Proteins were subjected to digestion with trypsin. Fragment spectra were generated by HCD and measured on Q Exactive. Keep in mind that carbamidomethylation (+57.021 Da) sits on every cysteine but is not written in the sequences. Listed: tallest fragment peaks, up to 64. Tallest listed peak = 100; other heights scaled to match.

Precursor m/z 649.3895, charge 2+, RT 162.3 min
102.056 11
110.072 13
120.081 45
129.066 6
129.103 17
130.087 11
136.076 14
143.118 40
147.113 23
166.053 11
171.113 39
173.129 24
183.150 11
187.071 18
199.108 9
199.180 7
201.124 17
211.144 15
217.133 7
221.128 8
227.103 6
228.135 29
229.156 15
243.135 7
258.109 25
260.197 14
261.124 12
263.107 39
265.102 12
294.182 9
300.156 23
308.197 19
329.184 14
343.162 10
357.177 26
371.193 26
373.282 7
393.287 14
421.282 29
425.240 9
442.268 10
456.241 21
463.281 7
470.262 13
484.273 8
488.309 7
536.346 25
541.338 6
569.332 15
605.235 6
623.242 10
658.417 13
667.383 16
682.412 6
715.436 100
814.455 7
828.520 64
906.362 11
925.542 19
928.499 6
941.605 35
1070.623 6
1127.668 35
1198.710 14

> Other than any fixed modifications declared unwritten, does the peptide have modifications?
No.

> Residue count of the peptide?
Peptide length = 13 residues.

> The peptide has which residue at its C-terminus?
Residue: lysine (K).

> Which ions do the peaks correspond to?
mz,ion
147.113,y1
260.197,y2
373.282,y3
488.309,y4
658.417,y6
715.436,y7
828.520,y8
941.605,y9
1127.668,y11
1198.710,y12
171.113,b2
228.135,b3
357.177,b4
470.262,b5
129.103,y1-H2O
130.087,y1-NH3
143.118,a2
329.184,a4
442.268,a5
129.066,int(AG)
187.071,int(GE)
243.135,int(EL)
258.109,int(AGE)
300.156,int(GEL)
343.162,int(GGLD)
371.193,int(AGEL)
102.056,E immonium

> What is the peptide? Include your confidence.
VAGELIGGLDIIK
Estimated probability: 99%

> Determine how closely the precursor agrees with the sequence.
From the calculated m/z, 649.3899, an error of -0.7 ppm follows.